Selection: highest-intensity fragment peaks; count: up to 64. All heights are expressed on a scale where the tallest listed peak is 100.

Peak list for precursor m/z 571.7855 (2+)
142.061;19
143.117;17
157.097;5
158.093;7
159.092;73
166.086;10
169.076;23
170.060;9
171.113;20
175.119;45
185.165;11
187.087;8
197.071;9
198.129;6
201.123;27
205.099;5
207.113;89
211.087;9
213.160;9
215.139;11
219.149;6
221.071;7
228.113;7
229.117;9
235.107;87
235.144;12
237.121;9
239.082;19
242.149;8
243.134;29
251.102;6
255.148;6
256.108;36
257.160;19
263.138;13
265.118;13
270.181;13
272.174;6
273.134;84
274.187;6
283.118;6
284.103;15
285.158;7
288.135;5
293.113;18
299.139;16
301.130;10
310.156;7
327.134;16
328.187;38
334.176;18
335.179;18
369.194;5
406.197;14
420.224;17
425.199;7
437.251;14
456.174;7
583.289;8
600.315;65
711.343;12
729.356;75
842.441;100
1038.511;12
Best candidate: NWLEYYVR
Confidence in the match: secure, 99%
Modified residues: none | Chemical formula: C55H75N13O14 | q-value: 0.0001 | Source protein: Activator of Hsp90 ATPase AHSA1-like N-terminal domain-containing protein (MMYC01_209706, A0A175VRY3)
Peaks accounted for: y6+ 842.441; a2+ 273.134; y5+ 729.356; immonium W 159.092; y4+ 600.315; y1+ 175.119; int(LE) 243.134; y2-NH3+ 257.160; int(EY) 293.113; y3-NH3+ 420.224; int(YY) 327.134; int(YY-CO) 299.139; b2-NH3+ 284.103; y3+ 437.251; int(LEY) 406.197; int(EY-CO) 265.118; int(YV) 263.138; y5-H2O+ 711.343; int(YV-CO) 235.144; int(LE-CO) 215.139; b2+ 301.130; y4-NH3+ 583.289; y1-NH3+ 158.093; int(EYY) 456.174; y2+ 274.187; b2-H2O+ 283.118

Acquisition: The biological material was derived from Madurella mycetomatis. Conditions of this sample: strain: MM55; material: mycelia; treatment: iron limitation; time: 7 days; medium: iron-deplete yeast nitrogen base with glucose and glutamine, pH 6.5; extract: SDS lysate, FASP tryptic digest. Digest: trypsin. MS/MS on Q Exactive, fragmentation by HCD.